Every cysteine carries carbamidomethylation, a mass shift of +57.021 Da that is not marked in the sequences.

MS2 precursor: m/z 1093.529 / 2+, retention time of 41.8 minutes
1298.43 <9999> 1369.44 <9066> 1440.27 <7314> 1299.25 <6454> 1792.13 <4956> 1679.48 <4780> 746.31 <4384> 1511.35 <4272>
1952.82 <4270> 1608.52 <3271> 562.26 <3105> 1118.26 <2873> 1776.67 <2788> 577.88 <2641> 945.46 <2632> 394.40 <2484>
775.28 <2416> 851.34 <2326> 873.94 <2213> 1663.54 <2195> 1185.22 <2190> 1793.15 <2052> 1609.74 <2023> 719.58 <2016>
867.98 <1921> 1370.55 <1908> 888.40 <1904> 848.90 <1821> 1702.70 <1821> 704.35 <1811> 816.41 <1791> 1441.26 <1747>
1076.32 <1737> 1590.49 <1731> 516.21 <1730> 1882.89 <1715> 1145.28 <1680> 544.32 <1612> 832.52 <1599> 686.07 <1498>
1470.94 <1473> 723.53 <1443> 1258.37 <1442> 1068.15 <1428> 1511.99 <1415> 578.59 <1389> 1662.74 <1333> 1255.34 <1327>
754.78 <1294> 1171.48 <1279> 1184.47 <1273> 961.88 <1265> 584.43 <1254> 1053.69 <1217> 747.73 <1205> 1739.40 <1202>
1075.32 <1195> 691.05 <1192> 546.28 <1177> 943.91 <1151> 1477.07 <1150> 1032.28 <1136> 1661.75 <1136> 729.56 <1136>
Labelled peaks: 544.32 is b5-H2O; 562.26 is b5; 691.05 is y6; 746.31 is b7; 851.34 is y7; 888.40 is b9; 1171.48 is b12-NH3; 1184.47 is y10; 1298.43 is y11; 1299.25 is y11 M+1; 1369.44 is y12; 1370.55 is y12 M+1; 1440.27 is y13; 1441.26 is y13 M+1; 1511.35 is y14; 1590.49 is b15-H2O; 1608.52 is b15; 1661.75 is b16-H2O; 1662.74 is b16-NH3; 1679.48 is b16; 1952.82 is b18
Proposed sequence: IGYLDLAAANDAM[Oxidation]CIALCSK
Probability: 90%
Elemental formula: C92H152N24O31S3
Calculated monoisotopic mass: 2185.0217 Da
Bond coverage: 11 of 19
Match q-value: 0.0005
Residues the ladder does not order: I1-D5, D11-M13, L17-C18, S19-K20

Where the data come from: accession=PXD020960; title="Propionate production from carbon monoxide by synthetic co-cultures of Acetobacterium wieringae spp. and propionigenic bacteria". Organisms in this study: Acetobacterium wieringae and Anaerotignum neopropionicum DSM 3847. Cell pellets lysed in SDS buffer with sonication; 60 µg protein run shortly on SDS-PAGE, lane cut into four slices, reduced, alkylated, in-gel trypsin digested, C18 cleanup; nanoLC C18 reversed phase, LTQ-Orbitrap XL positive mode, data-dependent CID MS/MS, label-free quantitation. Recorded for this sample: strain: Acetobacterium wieringae strain JM + Anaerotignum neopropionicum DSM 3847; material: cell pellet; treatment: carbon monoxide with 20 mM acetate; medium: basal medium with 1 mM formate, 0.1 g/L yeast extract, 20 mM acetate, CO/N2/CO2 (50:30:20) headspace; time: day 15; extract: SDS lysate, in-gel trypsin digest; fraction: gel slice 3. Cleaved with trypsin. The fragments were produced by CID. MS2 resolution: low (0.5 m/z tolerance).